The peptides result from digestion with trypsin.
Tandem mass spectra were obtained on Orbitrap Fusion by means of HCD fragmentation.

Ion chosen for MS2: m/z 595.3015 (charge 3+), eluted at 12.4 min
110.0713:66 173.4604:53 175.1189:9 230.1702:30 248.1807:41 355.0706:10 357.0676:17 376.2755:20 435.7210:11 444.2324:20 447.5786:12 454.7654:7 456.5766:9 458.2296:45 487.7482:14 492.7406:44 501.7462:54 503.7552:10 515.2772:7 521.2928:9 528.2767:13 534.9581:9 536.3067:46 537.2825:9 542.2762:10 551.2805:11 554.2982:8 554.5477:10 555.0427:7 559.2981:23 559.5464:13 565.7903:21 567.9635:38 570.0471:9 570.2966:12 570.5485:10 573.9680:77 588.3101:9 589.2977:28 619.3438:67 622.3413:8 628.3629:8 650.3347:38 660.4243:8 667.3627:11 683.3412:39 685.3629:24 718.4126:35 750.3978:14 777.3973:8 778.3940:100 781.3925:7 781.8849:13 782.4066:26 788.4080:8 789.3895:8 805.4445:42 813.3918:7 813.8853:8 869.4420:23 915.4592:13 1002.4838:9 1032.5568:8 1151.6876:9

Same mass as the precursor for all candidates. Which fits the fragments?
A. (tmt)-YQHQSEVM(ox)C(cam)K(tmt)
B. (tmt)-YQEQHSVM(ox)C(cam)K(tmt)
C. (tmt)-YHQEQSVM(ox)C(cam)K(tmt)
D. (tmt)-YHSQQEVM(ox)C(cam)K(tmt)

B, sequence (tmt)-YQEQHSVM(ox)C(cam)K(tmt). Matched fragment ions of the b and y series: 8 for A, 14 for B, 10 for C and 7 for D.

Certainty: 99%
Fragment ions:
  778.39 b4
  573.97 parent-CH4SO³⁺
  619.34 y3-CH4SO
  110.07 imm H
  501.75 b6²⁺
  536.31 y2
  458.23 b5²⁺
  492.74 b6-H2O²⁺
  805.44 y5-CH4SO
  683.34 y3
  650.33 b3
  718.41 y4-CH4SO
  230.17 whole tag
  589.30 parent-H2O³⁺
  782.41 y4
  869.44 y5
  376.28 y1
  750.40 a4
  915.46 b5
  551.28 b7²⁺
  542.28 b7-H2O²⁺
  503.76 y6²⁺
  1002.48 b6
  521.29 b2
  622.34 a3